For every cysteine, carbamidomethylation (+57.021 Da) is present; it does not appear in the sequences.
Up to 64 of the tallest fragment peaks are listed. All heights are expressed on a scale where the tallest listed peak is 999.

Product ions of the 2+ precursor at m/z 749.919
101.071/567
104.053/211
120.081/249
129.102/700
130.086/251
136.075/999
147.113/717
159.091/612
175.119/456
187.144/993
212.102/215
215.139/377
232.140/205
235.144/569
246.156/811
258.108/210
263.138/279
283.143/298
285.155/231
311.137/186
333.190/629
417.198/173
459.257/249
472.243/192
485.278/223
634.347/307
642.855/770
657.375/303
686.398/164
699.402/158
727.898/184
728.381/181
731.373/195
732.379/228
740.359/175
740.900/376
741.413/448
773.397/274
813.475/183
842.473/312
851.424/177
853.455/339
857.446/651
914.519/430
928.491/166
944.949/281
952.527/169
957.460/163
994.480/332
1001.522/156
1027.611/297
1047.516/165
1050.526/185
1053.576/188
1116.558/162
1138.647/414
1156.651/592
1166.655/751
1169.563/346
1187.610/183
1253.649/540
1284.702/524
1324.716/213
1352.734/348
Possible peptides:
1. TLQELTRPNIWK 99%
PTMs: none
Molecular formula: C68H111N19O19
Calculated monoisotopic mass: 1497.8304 Da
Cleavages seen: 10 of 11
Neutral mass: 1497.823 Da
Assignments: 147.113 = y1 +K | 333.190 = y2 +W | 657.375 = y5 +PNI | 813.475 = y6 +R | 914.519 = y7 +T | 1027.611 = y8 +L | 1156.651 = y9 +E | 1284.702 = y10 +Q | 642.855 = y10²⁺ | 699.402 = y11²⁺ +L | 215.139 = b2 +TL | 472.243 = b4 +QE | 842.473 = b7 +LTR | 1053.576 = b9 +PN | 1166.655 = b10 +I | 1352.734 = b11 +W | 129.102 = y1-H2O | 130.086 = y1-NH3 | 1138.647 = y9-H2O | 634.347 = y10-NH3²⁺ | 187.144 = a2 | 741.413 = p-NH3²⁺ | 212.102 = internal PN | 258.108 = internal QE | 101.071 = Imm-Q | 159.091 = Imm-W

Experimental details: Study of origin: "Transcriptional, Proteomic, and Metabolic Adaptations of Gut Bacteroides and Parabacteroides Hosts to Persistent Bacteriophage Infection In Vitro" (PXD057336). The enzyme used for digestion was trypsin. Acquisition: HCD on Orbitrap Exploris 480.